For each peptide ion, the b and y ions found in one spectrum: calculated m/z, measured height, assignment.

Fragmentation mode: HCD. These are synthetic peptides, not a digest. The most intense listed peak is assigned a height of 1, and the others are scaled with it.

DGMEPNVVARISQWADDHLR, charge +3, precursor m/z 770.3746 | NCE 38
173.056(0.053) = b2, 175.119(0.495) = y1, 288.203(0.109) = y2,
304.096(0.225) = b3, 425.262(0.813) = y3, 540.289(0.393) = y4,
655.316(0.104) = y5, 698.858(0.043) = y11++, 726.353(0.171) = y6,
734.376(0.105) = y12++, 783.910(0.215) = y13++, 833.445(0.200) = y14++,
890.466(0.185) = y15++, 912.432(0.070) = y7, 938.992(1.000) = y16++,
1003.514(0.119) = y17++, 1127.523(0.049) = y9, 1240.607(0.046) = y10

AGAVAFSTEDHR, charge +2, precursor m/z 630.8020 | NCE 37
129.066(0.121) = b2, 175.119(0.203) = y1, 200.103(0.588) = b3,
299.171(0.154) = b4, 312.178(1.000) = y2, 370.208(0.044) = b5,
372.667(0.019) = y6++, 427.205(0.057) = y3, 481.720(0.023) = y8++,
531.254(0.004) = y9++, 556.247(0.041) = y4, 657.295(0.115) = y5,
744.327(0.350) = y6, 891.396(0.424) = y7, 962.433(0.527) = y8,
1061.501(0.053) = y9, 1132.538(0.004) = y10, 1189.560(0.003) = y11

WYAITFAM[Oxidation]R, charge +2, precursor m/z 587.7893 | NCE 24
175.119(0.019) = y1, 322.154(0.614) = y2, 350.150(0.334) = b2,
393.191(0.083) = y3, 421.187(0.314) = b3, 494.750(0.017) = y8++,
534.271(0.048) = b4, 540.260(0.149) = y4, 635.319(0.017) = b5,
641.308(0.480) = y5, 754.392(0.327) = y6, 825.429(1.000) = y7,
988.492(0.177) = y8

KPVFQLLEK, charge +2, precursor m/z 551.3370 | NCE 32
147.113(0.452) = y1, 226.155(0.169) = b2, 276.155(0.267) = y2,
325.223(0.099) = b3, 389.239(0.133) = y3, 487.289(0.507) = y8++,
502.324(0.116) = y4, 600.350(0.063) = b5, 630.382(0.096) = y5,
713.434(0.172) = b6, 777.451(0.459) = y6, 826.519(0.121) = b7,
876.519(0.347) = y7, 955.561(0.113) = b8, 973.572(1.000) = y8

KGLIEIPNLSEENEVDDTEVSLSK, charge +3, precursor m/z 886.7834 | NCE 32
147.113(0.102) = y1, 234.145(0.325) = y2, 299.208(0.074) = b3,
347.229(0.133) = y3, 376.239(0.047) = b7++, 412.292(0.149) = b4,
434.261(0.504) = y4, 489.803(0.057) = b9++, 533.319(0.227) = b10++,
533.329(0.227) = y5, 541.334(0.311) = b5, 654.419(1.000) = b6,
662.361(0.147) = b12++, 662.372(0.147) = y6, 751.471(0.035) = b7,
763.420(0.166) = y7, 783.904(0.163) = b14++, 865.514(0.546) = b8,
878.447(0.224) = y8, 978.598(0.314) = b9, 993.474(0.711) = y9,
1065.630(0.157) = b10, 1092.542(0.413) = y10, 1194.673(0.117) = b11,
1221.584(0.118) = y11, 1323.715(0.099) = b12, 1335.627(0.109) = y12,
1464.670(0.051) = y13

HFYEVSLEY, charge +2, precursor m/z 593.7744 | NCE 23
182.081(1.000) = y1, 285.135(0.061) = b2, 311.124(0.224) = y2,
338.658(0.010) = b5++, 382.174(0.094) = b6++, 424.208(0.048) = y3,
438.716(0.064) = b7++, 448.198(0.035) = b3, 503.237(0.092) = b8++,
511.240(0.037) = y4, 577.241(0.112) = b4, 610.308(0.009) = y5,
676.309(0.375) = b5, 739.351(0.003) = y6, 763.341(0.492) = b6,
876.425(0.546) = b7, 1005.468(0.856) = b8

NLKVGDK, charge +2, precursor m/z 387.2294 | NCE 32
147.113(0.310) = y1, 228.134(0.119) = b2, 262.140(0.117) = y2,
273.666(0.061) = y5++, 319.161(0.524) = y3, 330.208(0.124) = y6++,
356.229(0.013) = b3, 418.230(0.850) = y4, 455.298(0.074) = b4,
512.319(0.018) = b5, 546.325(1.000) = y5, 627.346(0.045) = b6,
659.409(0.298) = y6

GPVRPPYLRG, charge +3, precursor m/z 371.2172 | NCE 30
155.081(0.087) = b2, 205.629(0.022) = b4++, 232.140(0.010) = y2,
254.156(0.048) = b5++, 302.682(0.009) = b6++, 303.174(0.018) = y5++,
345.224(0.073) = y3, 351.700(0.108) = y6++, 410.251(0.038) = b4,
429.751(0.222) = y7++, 479.285(1.000) = y8++, 507.304(0.009) = b5,
508.288(0.074) = y4, 527.811(0.091) = y9++, 605.341(0.102) = y5,
702.393(0.321) = y6, 767.420(0.002) = b7

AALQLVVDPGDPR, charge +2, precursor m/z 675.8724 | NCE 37
143.081(0.029) = b2, 175.119(0.073) = y1, 256.166(0.073) = b3,
272.172(1.000) = y2, 384.224(0.065) = b4, 497.308(0.029) = b5,
541.273(0.325) = y5, 656.300(0.023) = y6, 755.368(0.049) = y7,
854.437(0.052) = y8, 967.521(0.043) = y9

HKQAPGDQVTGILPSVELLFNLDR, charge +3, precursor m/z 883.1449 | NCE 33
175.119(0.099) = y1, 290.146(0.024) = y2, 367.683(0.015) = b7++,
394.220(0.019) = b3, 403.230(0.019) = y3, 431.712(0.084) = b8++,
465.257(0.079) = b4, 481.246(0.091) = b9++, 517.273(0.080) = y4,
531.770(0.054) = b10++, 560.281(0.353) = b11++, 603.330(0.106) = y10++,
616.823(0.257) = b12++, 651.856(0.152) = y11++, 664.341(0.214) = y5,
673.365(0.136) = b13++, 708.398(0.055) = y12++, 721.891(0.014) = b14++,
734.358(0.056) = b7, 777.425(0.143) = y6, 862.417(0.043) = b8,
879.463(0.019) = b17++, 890.509(0.134) = y7, 936.005(0.011) = b18++,
961.485(0.070) = b9, 1019.552(0.174) = y8, 1062.533(0.015) = b10,
1118.620(0.091) = y9, 1119.554(0.109) = b11, 1205.652(0.116) = y10,
1232.638(0.101) = b12, 1302.705(1.000) = y11, 1345.722(0.142) = b13,
1415.789(0.134) = y12, 1528.873(0.017) = y13, 1585.895(0.043) = y14,
1686.943(0.033) = y15

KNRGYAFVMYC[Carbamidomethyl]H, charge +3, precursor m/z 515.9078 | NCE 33
156.077(1.000) = y1, 305.609(0.007) = y4++, 310.169(0.010) = b5++,
316.107(0.128) = y2, 345.688(0.022) = b6++, 419.222(0.074) = b7++,
468.756(0.024) = b8++, 479.171(0.074) = y3, 610.211(0.103) = y4,
619.331(0.021) = b5, 690.368(0.048) = b6, 709.311(0.045) = y11++,
837.437(0.034) = b7, 936.505(0.011) = b8

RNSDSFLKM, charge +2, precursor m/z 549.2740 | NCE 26
150.058(0.050) = y1, 278.153(0.256) = y2, 391.237(0.026) = y3,
473.210(0.098) = b4, 474.749(0.033) = b8++, 560.242(0.048) = b5,
625.338(0.061) = y5, 707.311(0.292) = b6, 820.395(1.000) = b7,
948.490(0.067) = b8